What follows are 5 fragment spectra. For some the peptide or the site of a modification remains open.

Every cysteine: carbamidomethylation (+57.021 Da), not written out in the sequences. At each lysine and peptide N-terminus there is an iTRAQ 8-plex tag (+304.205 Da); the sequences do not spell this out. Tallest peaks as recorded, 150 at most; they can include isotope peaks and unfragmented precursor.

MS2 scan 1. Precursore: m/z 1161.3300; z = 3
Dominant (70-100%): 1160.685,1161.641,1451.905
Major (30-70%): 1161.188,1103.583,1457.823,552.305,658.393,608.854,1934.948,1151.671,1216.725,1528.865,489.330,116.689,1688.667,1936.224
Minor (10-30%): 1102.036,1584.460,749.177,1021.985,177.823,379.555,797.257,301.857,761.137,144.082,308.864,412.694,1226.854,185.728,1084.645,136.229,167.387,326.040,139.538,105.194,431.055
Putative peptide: VGAISAANDLVAAAPSDTTPILAEFLPVIIAR at M+1
Match probability: 60%
Also possible: nothing close
Peak labels: [(1451.905, "y13"), (1103.583, "b9"), (1457.823, "b13"), (1528.865, "b14 +A")]

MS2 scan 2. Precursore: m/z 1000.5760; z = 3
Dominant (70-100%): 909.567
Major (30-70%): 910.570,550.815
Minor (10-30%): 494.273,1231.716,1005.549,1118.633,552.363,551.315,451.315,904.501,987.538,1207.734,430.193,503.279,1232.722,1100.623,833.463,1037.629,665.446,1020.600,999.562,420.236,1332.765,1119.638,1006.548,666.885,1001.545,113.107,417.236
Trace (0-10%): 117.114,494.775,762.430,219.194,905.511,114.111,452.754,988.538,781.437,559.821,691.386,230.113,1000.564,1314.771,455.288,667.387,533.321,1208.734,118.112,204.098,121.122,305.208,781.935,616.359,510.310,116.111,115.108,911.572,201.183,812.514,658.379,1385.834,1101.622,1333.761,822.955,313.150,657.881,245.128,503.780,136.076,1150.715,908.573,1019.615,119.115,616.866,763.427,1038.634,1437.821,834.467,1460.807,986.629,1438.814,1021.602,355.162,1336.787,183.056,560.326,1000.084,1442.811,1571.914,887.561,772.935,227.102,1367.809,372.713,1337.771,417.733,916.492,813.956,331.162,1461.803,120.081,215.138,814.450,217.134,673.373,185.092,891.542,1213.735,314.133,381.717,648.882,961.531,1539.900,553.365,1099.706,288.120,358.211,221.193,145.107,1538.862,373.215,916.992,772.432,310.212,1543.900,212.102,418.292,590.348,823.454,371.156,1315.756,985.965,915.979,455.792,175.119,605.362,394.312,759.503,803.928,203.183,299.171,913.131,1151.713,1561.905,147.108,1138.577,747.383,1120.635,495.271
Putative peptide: DIGTAAATILTQTTEGLQPFLTK at M+1
Match probability: 99%
Also possible: nothing close
Peak labels: [(451.315, "y1 +K"), (552.363, "y2 +T"), (665.446, "y3 +L"), (812.514, "y4 +F"), (909.567, "y5 +P"), (455.288, "y5 2+"), (1037.629, "y6 +Q"), (1150.715, "y7 +L"), (1207.734, "y8 +G"), (1336.787, "y9 +E"), (1437.821, "y10 +T"), (1538.862, "y11 +T"), (420.236, "b1 +D"), (533.321, "b2 +I"), (590.348, "b3 +G"), (691.386, "b4 +T"), (762.430, "b5 +A"), (833.463, "b6 +A"), (904.501, "b7 +A"), (1005.549, "b8 +T"), (1118.633, "b9 +I"), (1231.716, "b10 +L"), (1332.765, "b11 +T"), (1460.807, "b12 +Q"), (1019.615, "y6-H2O"), (1020.600, "y6-NH3"), (510.310, "y6-H2O 2+"), (673.373, "b4-H2O"), (987.538, "b8-H2O"), (1100.623, "b9-H2O"), (1314.771, "b11-H2O"), (1442.811, "b12-H2O"), (212.102, "int(TQ-H2O)"), (215.138, "int(TI)"), (217.134, "int(PF-CO)"), (230.113, "int(TQ)"), (245.128, "int(PF)"), (288.120, "int(TEG)"), (299.171, "int(GLQ)"), (313.150, "int(TQT-H2O)"), (331.162, "int(TQT)"), (358.211, "int(PFL)"), (113.107, "tag reporter"), (114.111, "tag reporter"), (115.108, "tag reporter"), (116.111, "tag reporter"), (117.114, "tag reporter"), (118.112, "tag reporter"), (119.115, "tag reporter"), (121.122, "tag reporter"), (455.792, "y5 2+ isotope"), (553.365, "y2 isotope"), (763.427, "b5 isotope"), (834.467, "b6 isotope"), (905.511, "b7 isotope"), (910.570, "y5 isotope"), (911.572, "y5 2nd isotope"), (988.538, "b8-H2O isotope"), (1006.548, "b8 isotope"), (1021.602, "y6-NH3 isotope"), (1038.634, "y6 isotope"), (1101.622, "b9-H2O isotope"), (1119.638, "b9 isotope"), (1120.635, "b9 2nd isotope"), (1151.713, "y7 isotope"), (1208.734, "y8 isotope"), (1232.722, "b10 isotope"), (1333.761, "b11 isotope"), (1438.814, "y10 isotope"), (1461.803, "b12 isotope")]

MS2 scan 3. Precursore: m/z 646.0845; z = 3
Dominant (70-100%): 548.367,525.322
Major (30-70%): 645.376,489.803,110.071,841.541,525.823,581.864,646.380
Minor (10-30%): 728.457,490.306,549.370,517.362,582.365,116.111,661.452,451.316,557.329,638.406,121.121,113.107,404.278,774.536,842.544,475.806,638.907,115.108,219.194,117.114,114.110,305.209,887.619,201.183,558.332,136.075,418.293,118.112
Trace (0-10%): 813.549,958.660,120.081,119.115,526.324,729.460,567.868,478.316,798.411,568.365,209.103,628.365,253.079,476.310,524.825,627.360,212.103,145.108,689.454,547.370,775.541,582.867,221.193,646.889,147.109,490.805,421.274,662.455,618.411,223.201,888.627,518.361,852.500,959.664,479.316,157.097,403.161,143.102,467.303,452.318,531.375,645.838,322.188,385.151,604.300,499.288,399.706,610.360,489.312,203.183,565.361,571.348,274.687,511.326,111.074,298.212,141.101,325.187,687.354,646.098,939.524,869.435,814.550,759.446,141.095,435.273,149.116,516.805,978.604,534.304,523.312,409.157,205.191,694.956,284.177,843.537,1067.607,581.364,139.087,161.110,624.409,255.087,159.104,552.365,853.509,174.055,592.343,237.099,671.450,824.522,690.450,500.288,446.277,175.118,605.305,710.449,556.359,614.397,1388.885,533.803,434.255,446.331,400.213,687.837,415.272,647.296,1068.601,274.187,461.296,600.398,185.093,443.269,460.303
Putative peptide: VLPNIHAILLPK
Match probability: 99%
Also possible: nothing close
Peak labels: [(451.316, "y1 +K"), (548.367, "y2 +P"), (274.687, "y2 2+"), (661.452, "y3 +L"), (774.536, "y4 +L"), (887.619, "y5 +I"), (958.660, "y6 +A"), (710.449, "y10 2+"), (404.278, "b1 +V"), (517.362, "b2 +L"), (728.457, "b4 +PN"), (841.541, "b5 +I"), (978.604, "b6 +H"), (489.803, "b6 2+"), (525.322, "b7 2+ +A"), (581.864, "b8 2+ +I"), (638.406, "b9 2+ +L"), (1388.885, "b10 +L"), (824.522, "b5-NH3"), (516.805, "b7-NH3 2+"), (813.549, "a5"), (209.103, "int(HA)"), (212.103, "int(PN)"), (298.212, "int(AIL)"), (322.188, "int(IHA)"), (325.187, "int(LPN)"), (435.273, "int(IHAI)"), (110.071, "imm(H)"), (305.209, "intact tag"), (113.107, "tag reporter"), (114.110, "tag reporter"), (115.108, "tag reporter"), (116.111, "tag reporter"), (117.114, "tag reporter"), (118.112, "tag reporter"), (119.115, "tag reporter"), (121.121, "tag reporter"), (111.074, "imm(H) isotope"), (452.318, "y1 isotope"), (490.306, "b6 2+ isotope"), (490.805, "b6 2+ 2nd isotope"), (518.361, "b2 isotope"), (525.823, "b7 2+ isotope"), (526.324, "b7 2+ 2nd isotope"), (549.370, "y2 isotope"), (582.365, "b8 2+ isotope"), (582.867, "b8 2+ 2nd isotope"), (638.907, "b9 2+ isotope"), (662.455, "y3 isotope"), (729.460, "b4 isotope"), (775.541, "y4 isotope"), (814.550, "a5 isotope"), (842.544, "b5 isotope"), (888.627, "y5 isotope"), (959.664, "y6 isotope")]

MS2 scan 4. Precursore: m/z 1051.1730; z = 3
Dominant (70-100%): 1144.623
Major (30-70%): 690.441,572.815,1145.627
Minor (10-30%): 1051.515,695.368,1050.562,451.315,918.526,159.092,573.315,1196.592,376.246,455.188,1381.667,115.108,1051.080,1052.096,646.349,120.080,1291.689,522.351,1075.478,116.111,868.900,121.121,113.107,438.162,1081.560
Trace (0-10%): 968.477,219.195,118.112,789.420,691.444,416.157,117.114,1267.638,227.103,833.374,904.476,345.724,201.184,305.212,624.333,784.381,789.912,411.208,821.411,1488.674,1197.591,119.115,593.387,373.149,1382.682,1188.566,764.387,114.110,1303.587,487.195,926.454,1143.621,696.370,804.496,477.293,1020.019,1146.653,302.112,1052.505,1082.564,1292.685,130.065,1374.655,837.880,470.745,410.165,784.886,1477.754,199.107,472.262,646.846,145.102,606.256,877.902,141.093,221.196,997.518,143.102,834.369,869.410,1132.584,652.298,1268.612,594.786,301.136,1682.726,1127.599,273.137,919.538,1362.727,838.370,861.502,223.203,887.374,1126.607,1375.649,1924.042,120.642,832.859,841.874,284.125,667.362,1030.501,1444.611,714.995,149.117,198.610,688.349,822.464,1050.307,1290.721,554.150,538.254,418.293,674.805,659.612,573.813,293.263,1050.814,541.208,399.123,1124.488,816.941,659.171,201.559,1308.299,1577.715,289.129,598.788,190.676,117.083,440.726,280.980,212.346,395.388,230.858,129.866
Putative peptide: ATM[Dioxidation]ACGFLDANWDAFPEGGNPAAK
Match probability: 85%
Also possible: nothing close
Peak labels: [(451.315, "y1 +K"), (522.351, "y2 +A"), (593.387, "y3 +A"), (690.441, "y4 +P"), (345.724, "y4 2+"), (804.496, "y5 +N"), (861.502, "y6 +G"), (918.526, "y7 +G"), (1144.623, "y9 +PE"), (572.815, "y9 2+"), (1291.689, "y10 +F"), (646.349, "y10 2+"), (1362.727, "y11 +A"), (1477.754, "y12 +D"), (376.246, "b1 +A"), (477.293, "b2 +T"), (1075.478, "b7"), (1188.566, "b8 +L"), (1303.587, "b9 +D"), (1488.674, "b11 +AN"), (1126.607, "y9-H2O"), (1127.599, "y9-NH3"), (1030.501, "y17-NH3 2+"), (199.107, "int(PE-CO)"), (227.103, "int(PE)"), (284.125, "int(PEG)"), (302.112, "int(WD)"), (373.149, "int(WDA)"), (416.157, "int(NWD)"), (455.188, "int(PEGGN)"), (159.092, "imm(W)"), (305.212, "intact tag"), (113.107, "tag reporter"), (114.110, "tag reporter"), (115.108, "tag reporter"), (116.111, "tag reporter"), (117.114, "tag reporter"), (118.112, "tag reporter"), (119.115, "tag reporter"), (121.121, "tag reporter"), (573.315, "y9 2+ isotope"), (573.813, "y9 2+ 2nd isotope"), (646.846, "y10 2+ isotope"), (691.444, "y4 isotope"), (1145.627, "y9 isotope"), (1292.685, "y10 isotope")]

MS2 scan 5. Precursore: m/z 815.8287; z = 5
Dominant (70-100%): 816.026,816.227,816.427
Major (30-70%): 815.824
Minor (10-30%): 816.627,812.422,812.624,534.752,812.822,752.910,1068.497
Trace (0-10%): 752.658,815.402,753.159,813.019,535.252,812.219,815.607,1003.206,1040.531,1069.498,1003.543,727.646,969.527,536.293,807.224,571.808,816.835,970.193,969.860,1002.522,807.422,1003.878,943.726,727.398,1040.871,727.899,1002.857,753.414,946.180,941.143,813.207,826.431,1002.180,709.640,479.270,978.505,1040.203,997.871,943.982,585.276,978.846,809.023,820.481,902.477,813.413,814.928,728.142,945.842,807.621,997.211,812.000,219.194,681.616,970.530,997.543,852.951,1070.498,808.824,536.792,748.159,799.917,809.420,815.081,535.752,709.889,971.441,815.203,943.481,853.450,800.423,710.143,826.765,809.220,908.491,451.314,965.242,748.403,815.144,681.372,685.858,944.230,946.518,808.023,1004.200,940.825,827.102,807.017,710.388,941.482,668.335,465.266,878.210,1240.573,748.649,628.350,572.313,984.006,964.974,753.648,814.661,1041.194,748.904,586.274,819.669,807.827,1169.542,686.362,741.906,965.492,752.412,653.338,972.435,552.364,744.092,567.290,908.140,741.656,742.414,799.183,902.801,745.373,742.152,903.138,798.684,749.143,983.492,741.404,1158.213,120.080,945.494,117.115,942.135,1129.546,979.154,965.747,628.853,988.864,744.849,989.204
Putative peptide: TVVTDHNAIDLDQAKIEDLLATPSTDTFSSAR with a sodium ion in place of a proton (+21.982 Da); the site is not settled
Match probability: 40%
Also possible: nothing close
Peak labels: [(567.290, "y5"), (668.335, "y6 +T"), (971.441, "y9 +STD"), (1068.497, "y10 +P"), (534.752, "y10 2+"), (1169.542, "y11 +T"), (585.276, "y11 2+"), (1240.573, "y12 +A"), (826.431, "y20 3+"), (902.477, "y22 3+ +LD"), (940.825, "y23 3+ +D"), (978.505, "y24 3+ +I"), (1002.180, "y25 3+ +A"), (1040.203, "y26 3+ +N"), (820.481, "b5"), (479.270, "b6 2+ +H"), (536.293, "b7 2+ +N"), (571.808, "b8 2+ +A"), (628.350, "b9 2+ +I"), (685.858, "b10 2+ +D"), (799.917, "b12 2+ +LD"), (744.092, "b15 3+ +QAK"), (908.140, "b19 3+"), (945.842, "b20 3+ +L"), (969.527, "b21 3+ +A"), (1003.206, "b22 3+ +T"), (812.219, "prec-H2O 5+"), (812.422, "prec-NH3 5+"), (815.824, "prec 5+"), (117.115, "tag reporter"), (535.252, "y10 2+ isotope"), (535.752, "y10 2+ 2nd isotope"), (536.792, "b7 2+ isotope"), (572.313, "b8 2+ isotope"), (628.853, "b9 2+ isotope"), (686.362, "b10 2+ isotope"), (800.423, "b12 2+ isotope"), (812.624, "prec-NH3 5+ isotope"), (812.822, "prec-NH3 5+ 2nd isotope"), (813.019, "prec-NH3 5+ 3rd isotope"), (816.026, "prec 5+ isotope"), (816.227, "prec 5+ 2nd isotope"), (816.427, "prec 5+ 3rd isotope"), (826.765, "y20 3+ isotope"), (827.102, "y20 3+ 2nd isotope"), (946.180, "b20 3+ isotope"), (946.518, "b20 3+ 2nd isotope"), (969.860, "b21 3+ isotope"), (970.193, "b21 3+ 2nd isotope"), (970.530, "b21 3+ 3rd isotope"), (978.846, "y24 3+ isotope"), (1002.522, "y25 3+ isotope"), (1002.857, "y25 3+ 2nd isotope"), (1003.543, "b22 3+ isotope"), (1003.878, "b22 3+ 2nd isotope"), (1040.531, "y26 3+ isotope"), (1040.871, "y26 3+ 2nd isotope"), (1069.498, "y10 isotope"), (1070.498, "y10 2nd isotope")]

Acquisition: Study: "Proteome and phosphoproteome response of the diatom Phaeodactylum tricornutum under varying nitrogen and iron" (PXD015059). Material from Phaeodactylum tricornutum was analysed. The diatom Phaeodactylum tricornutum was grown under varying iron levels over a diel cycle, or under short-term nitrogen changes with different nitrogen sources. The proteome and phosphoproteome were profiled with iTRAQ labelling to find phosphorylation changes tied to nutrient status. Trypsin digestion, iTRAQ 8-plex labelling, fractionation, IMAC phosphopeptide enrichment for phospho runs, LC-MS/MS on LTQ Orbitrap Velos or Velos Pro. The protein sample was treated with trypsin for digestion. MS used: LTQ Orbitrap Velos.